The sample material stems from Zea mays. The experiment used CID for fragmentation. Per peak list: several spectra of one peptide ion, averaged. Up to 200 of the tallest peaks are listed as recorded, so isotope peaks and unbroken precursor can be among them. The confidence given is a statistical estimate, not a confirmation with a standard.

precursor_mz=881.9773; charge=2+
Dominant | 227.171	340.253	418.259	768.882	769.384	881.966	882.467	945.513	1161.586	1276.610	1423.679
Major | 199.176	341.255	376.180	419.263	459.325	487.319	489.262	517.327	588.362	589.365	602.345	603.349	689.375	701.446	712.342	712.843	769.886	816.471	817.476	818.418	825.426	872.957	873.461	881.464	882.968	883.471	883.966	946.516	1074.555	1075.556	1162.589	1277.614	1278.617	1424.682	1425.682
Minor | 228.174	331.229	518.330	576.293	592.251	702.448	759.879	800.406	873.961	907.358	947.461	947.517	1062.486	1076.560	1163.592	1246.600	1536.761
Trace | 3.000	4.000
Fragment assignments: 331.229 is y3 +LAK | 418.259 is y4 +S | 517.327 is y5 +V | 588.362 is y6 +A | 701.446 is y7 +L | 816.471 is y8 +D | 945.513 is y9 +E | 1074.555 is y10 +E | 1161.586 is y11 +S | 1276.610 is y12 +D | 1423.679 is y13 +F | 712.342 is y13(2+) | 1536.761 is y14 +I | 768.882 is y14(2+) | 825.426 is y15(2+) +L | 227.171 is b2 +LL | 340.253 is b3 +I | 487.319 is b4 +F | 602.345 is b5 +D | 689.375 is b6 +S | 818.418 is b7 +E | 947.461 is b8 +E | 1062.486 is b9 +D | 1246.600 is b11 +LA | 759.879 is y14-18(2+) | 800.406 is b7-18 | 199.176 is a2 | 459.325 is a4 | 872.957 is precursor-18(2+) | 881.966 is precursor(2+) | 376.180 is internal IFD | 489.262 is internal LIFD | 228.174 is b2 isotope | 341.255 is b3 isotope | 419.263 is y4 isotope | 518.330 is y5 isotope | 589.365 is y6 isotope | 603.349 is b5 isotope | 702.448 is y7 isotope | 712.843 is y13(2+) isotope | 769.384 is y14(2+) isotope | 769.886 is y14(2+) 2nd isotope | 817.476 is y8 isotope | 873.461 is precursor-18(2+) isotope | 873.961 is precursor-18(2+) 2nd isotope | 882.467 is precursor(2+) isotope | 882.968 is precursor(2+) 2nd isotope | 883.471 is precursor(2+) 3rd isotope | 946.516 is y9 isotope | 947.517 is y9 2nd isotope | 1075.556 is y10 isotope | 1076.560 is y10 2nd isotope | 1162.589 is y11 isotope | 1163.592 is y11 2nd isotope | 1277.614 is y12 isotope | 1278.617 is y12 2nd isotope | 1424.682 is y13 isotope | 1425.682 is y13 2nd isotope
Ranked matches:
1) LLIFDSEEDLAVSLAK 0.99
Calculated monoisotopic mass: 1761.9400 Da
Matched intensity: 95%
Order not fixed by the main ion series: L14-K16